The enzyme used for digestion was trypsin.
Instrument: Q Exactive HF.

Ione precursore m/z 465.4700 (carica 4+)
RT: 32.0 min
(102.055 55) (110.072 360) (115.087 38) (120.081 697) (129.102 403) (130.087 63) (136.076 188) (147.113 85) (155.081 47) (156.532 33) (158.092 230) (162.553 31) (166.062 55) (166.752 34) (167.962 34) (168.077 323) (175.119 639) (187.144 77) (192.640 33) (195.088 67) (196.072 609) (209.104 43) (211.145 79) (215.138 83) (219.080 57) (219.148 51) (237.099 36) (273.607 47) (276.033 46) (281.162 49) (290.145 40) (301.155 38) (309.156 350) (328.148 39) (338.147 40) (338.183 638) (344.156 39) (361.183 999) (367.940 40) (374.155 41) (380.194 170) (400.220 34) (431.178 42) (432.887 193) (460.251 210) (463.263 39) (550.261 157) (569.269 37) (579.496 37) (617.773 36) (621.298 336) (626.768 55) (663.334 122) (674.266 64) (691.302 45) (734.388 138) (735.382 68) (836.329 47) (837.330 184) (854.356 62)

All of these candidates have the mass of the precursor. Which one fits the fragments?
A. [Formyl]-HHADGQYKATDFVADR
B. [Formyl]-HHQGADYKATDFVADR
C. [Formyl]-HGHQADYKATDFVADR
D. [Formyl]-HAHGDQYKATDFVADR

D, sequence [Formyl]-HAHGDQYKATDFVADR. Matching the b and y ions to the spectrum gives 10 for A, 9 for B, 8 for C and 12 for D.

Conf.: 85%
Labelled peaks: y3 361.18 | F immonium 120.08 | y1 175.12 | H immonium 110.07 | y1-NH3 158.09 | y4 460.25 | Y immonium 136.08 | b7 837.33 | int. HG 195.09 | b6 674.27 | b1 166.06 | b11++ 626.77 | b5++ 273.61 | b12-H2O++ 691.30 | a2 209.10 | b4 431.18 | b3 374.16 | y2 290.15 | y3-NH3 344.16 | b2 237.10 | b11-H2O++ 617.77